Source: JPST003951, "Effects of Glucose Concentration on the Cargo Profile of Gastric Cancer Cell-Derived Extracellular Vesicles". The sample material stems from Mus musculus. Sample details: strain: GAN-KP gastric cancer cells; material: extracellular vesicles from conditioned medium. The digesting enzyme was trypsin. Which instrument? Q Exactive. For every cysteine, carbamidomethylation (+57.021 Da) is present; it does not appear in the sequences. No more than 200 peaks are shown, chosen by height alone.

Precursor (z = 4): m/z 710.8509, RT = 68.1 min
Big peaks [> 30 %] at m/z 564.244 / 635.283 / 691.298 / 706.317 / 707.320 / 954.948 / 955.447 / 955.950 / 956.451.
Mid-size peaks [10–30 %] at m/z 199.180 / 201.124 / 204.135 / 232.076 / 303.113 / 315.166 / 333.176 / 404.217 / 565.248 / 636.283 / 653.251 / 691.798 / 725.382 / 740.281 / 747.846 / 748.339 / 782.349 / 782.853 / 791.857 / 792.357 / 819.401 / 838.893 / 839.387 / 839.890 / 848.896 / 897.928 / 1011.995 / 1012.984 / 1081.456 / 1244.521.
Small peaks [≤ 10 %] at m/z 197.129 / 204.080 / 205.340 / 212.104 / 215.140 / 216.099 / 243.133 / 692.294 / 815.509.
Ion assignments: y2 +GK at 204.135 | y3 +E at 333.176 | y4 +A at 404.217 | y5 +C at 564.244 | y6 +A at 635.283 | y7 +A at 706.317 | y8 +L at 819.401 | b6 at 653.251 | b7 +S at 740.281 | b10 +PLM at 1081.456 | b11 +Y at 1244.521 | b12++ +H at 691.298 | b13++ +I at 747.846 | b17++ at 954.948 | y3-H2O at 315.166 | b14-H2O++ at 782.349 | b15-H2O++ at 838.893 | int(IS) at 201.124 | int(AC-CO) at 204.080 | int(AC) at 232.076 | int(AAC) at 303.113 | y5 isotope at 565.248 | y6 isotope at 636.283 | b12++ isotope at 691.798 | b12++ 2nd isotope at 692.294 | y7 isotope at 707.320 | b14-H2O++ isotope at 782.853 | b15-H2O++ isotope at 839.387 | b15-H2O++ 2nd isotope at 839.890 | b17++ isotope at 955.447 | b17++ 2nd isotope at 955.950 | b17++ 3rd isotope at 956.451
Match: DGVEDHSPLMYHISLVDLLAACAEGK (99%)
Molecular formula: C123H194N32O41S2 | Calculated mass: 2839.3521 Da | Precursor mass error: +7.9 ppm | Share of listed intensity explained: 84% | Cleavages seen: 14 of 25 | Protein match: Inositol 1,4,5-trisphosphate-gated calcium channel ITPR3 (Itpr3, P70227) | Location: 1354-1379 | Precursor neutral mass: 2839.374 Da | Stretches of unproven order: D1-H6, P8-M10, S14-D17, G25-K26